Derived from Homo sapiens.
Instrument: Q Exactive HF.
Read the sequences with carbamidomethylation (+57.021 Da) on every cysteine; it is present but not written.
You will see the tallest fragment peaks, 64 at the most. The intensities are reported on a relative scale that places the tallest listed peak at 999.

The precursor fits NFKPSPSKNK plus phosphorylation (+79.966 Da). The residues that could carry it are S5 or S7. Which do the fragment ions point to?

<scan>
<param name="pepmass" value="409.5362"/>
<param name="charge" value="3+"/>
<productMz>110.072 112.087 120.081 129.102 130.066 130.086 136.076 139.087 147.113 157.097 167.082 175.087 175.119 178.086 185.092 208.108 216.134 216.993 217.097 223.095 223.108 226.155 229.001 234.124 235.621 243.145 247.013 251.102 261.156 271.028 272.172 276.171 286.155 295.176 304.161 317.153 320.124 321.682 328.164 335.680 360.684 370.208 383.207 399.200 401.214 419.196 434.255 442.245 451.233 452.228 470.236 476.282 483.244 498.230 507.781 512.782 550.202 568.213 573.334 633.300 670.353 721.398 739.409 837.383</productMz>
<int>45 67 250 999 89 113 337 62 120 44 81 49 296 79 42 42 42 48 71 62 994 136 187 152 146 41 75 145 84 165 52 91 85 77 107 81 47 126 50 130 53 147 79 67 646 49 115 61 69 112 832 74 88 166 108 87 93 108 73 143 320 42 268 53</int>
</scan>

The residue carrying it is S5: NFKPS(ph)PSKNK. The signal assigned to y4 at 476.282 and y5 at 573.334 is compatible with S5 and not with S7.

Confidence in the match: 0.99
Fragment matches: F immonium = 120.081 | y1-H2O = 129.102 | y1-NH3 = 130.086 | y1 = 147.113 | a2 = 234.124 | b4-NH3^2 = 235.621 | y2-H2O = 243.145 | y2 = 261.156 | y6-H3PO4^2 = 321.682 | y7-H3PO4^2 = 370.208 | y7^2 = 419.196 | y8-H3PO4^2 = 434.255 | b4-NH3 = 470.236 | y4 = 476.282 | y8^2 = 483.244 | y5 = 573.334 | y7-H3PO4 = 739.409 | y7 = 837.383